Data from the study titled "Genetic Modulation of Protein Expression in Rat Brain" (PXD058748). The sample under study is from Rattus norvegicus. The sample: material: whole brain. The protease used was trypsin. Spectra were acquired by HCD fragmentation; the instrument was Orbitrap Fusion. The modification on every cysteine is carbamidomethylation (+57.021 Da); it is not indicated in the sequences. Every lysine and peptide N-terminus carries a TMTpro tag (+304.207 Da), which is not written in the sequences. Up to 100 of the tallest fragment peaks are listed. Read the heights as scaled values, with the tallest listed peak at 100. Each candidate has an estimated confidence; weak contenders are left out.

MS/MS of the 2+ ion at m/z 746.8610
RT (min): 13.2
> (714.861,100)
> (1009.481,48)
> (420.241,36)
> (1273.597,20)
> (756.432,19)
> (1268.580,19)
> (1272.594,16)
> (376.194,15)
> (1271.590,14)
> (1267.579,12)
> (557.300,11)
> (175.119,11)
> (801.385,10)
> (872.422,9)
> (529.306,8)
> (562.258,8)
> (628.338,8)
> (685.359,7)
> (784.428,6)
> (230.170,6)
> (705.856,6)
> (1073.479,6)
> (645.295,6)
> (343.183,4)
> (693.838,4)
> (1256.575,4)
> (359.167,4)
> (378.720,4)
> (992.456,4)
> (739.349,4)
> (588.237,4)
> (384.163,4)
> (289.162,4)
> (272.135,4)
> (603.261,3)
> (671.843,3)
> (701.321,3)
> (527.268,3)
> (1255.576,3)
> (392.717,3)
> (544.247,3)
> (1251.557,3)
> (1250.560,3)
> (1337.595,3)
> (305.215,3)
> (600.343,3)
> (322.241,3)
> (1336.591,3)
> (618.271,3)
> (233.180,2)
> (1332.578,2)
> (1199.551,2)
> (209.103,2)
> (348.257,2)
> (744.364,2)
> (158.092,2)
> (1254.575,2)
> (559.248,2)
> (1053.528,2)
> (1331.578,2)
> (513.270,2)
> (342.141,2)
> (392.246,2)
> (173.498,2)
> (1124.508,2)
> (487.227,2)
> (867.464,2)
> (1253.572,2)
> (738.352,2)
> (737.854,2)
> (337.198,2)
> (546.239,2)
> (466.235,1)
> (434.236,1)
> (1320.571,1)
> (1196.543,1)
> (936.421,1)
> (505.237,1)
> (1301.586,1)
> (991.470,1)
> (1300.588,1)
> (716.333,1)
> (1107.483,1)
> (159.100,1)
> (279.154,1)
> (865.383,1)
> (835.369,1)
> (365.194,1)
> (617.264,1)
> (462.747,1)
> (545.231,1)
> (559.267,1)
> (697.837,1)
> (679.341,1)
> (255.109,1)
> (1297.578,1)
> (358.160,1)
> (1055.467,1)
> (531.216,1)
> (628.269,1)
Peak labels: prec-64(2+) = 714.861; y10-64 = 1009.481; b1 = 420.241; a5 = 756.432; y3 = 376.194; b2 = 557.300; y1 = 175.119; y8-64 = 801.385; y9-64 = 872.422; a2 = 529.306; y5 = 562.258; b3 = 628.338; b4 = 685.359; b5 = 784.428; y10 = 1073.479; y6-64 = 645.295; y3-17 = 359.167; y2 = 289.162; y2-17 = 272.135; b5(2+) = 392.717; y5-18 = 544.247; cleaved tag = 305.215; a3 = 600.343; y7-64 = 744.364; y1-17 = 158.092; b8-64 = 1053.528; a1 = 392.246; y4-18 = 487.227; b6-64 = 867.464; prec-17(2+) = 738.352; prec-18(2+) = 737.854; b6(2+) = 466.235; y9 = 936.421; y4 = 505.237; b10-17 = 1301.586; b10-18 = 1300.588; y8 = 865.383; internal HAGV = 365.194; y5-17 = 545.231; b8(2+) = 559.267; y10-18 = 1055.467
Possible sequences:
#1 DHAGVM[+15.9949]GESNR - 0.99
Modifications: oxidation on M6
Chemical formula: C53[13C]7H98N18[15N]2O22S
Matched intensity: 63%
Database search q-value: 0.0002
Order not fixed by the main ion series: none